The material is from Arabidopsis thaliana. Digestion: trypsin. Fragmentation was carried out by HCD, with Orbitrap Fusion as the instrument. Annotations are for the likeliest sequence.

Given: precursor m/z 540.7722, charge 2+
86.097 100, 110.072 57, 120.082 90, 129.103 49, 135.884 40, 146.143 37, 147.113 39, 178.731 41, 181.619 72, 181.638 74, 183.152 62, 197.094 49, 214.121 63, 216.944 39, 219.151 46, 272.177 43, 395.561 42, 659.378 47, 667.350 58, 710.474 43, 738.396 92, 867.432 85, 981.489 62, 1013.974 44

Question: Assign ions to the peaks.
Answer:
y1 147.11
y5 667.35
y6 738.40
y7 867.43
y8 981.49
b2 214.12
y1-H2O 129.10
b2-NH3 197.09
imm. L/I 86.10
imm. F 120.08

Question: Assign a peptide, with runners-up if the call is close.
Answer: VNEAFEMLK
Assignment confidence: 99%

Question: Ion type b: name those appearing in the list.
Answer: b2.